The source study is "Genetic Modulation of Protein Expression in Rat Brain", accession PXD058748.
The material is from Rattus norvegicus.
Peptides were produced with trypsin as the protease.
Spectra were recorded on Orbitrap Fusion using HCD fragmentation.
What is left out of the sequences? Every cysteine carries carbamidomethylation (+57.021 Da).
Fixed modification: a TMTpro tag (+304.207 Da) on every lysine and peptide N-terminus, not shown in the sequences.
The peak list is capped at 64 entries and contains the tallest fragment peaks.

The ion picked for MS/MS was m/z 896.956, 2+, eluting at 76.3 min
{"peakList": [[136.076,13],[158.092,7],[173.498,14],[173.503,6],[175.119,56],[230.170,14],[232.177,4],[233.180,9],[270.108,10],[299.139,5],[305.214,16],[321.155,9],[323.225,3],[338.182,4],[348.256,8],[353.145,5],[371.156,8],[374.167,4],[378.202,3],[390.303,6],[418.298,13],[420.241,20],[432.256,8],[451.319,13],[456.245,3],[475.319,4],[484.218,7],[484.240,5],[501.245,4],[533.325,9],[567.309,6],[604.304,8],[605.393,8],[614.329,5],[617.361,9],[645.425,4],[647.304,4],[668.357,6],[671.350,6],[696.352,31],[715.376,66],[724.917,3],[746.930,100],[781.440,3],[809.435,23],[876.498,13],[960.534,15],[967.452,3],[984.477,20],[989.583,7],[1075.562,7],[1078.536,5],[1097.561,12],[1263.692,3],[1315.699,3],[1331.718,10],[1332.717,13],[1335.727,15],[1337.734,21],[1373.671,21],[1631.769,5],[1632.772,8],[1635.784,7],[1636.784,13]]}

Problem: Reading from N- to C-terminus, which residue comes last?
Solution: Arginine, symbol R.

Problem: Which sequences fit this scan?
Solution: DFELPGDTLYYR (confidence 99%)

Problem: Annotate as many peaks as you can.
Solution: 175.119: y1; 338.182: y2; 501.245: y3; 614.329: y4; 715.376: y5; 984.477: y8; 1097.561: y9; 1373.671: y11; 420.241: b1; 567.309: b2; 696.352: b3; 809.435: b4; 1078.536: b7; 158.092: y1-NH3; 321.155: y2-NH3; 484.218: y3-NH3; 967.452: y8-NH3; 668.357: a3; 781.440: a4; 270.108: PGD internal; 371.156: PGDT internal; 378.202: TLY internal; 484.240: PGDTL internal; 647.304: PGDTLY internal; 136.076: Imm-Y; 305.214: tag ion